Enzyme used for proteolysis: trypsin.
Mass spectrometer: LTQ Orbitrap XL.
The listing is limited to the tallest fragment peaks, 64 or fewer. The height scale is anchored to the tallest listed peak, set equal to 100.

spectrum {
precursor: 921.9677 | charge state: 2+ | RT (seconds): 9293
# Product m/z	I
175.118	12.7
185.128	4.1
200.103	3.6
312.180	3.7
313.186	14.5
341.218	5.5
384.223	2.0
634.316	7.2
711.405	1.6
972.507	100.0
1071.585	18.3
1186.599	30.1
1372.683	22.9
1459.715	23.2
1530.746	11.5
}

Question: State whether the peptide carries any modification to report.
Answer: None to report.

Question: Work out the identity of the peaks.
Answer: y1 = 175.118 | y6 = 634.316 | y9 = 972.507 | y10 = 1071.585 | y11 = 1186.599 | y12 = 1372.683 | y13 = 1459.715 | y14 = 1530.746 | b2 = 185.128 | b3 = 313.186 | b4 = 384.223 | internal AQ = 200.103

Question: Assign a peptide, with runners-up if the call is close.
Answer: LAQASWDVPLQGTVSDR (firm)

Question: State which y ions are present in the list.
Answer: y1, y6, y9, y10, y11, y12, y13 and y14.

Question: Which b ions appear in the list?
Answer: b2, b3 and b4.

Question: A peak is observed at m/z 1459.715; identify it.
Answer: Assignment for m/z 1459.715: y13, i.e. the last 13 residues (SWDVPLQGTVSDR), charge 1+.

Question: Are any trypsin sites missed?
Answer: No, none.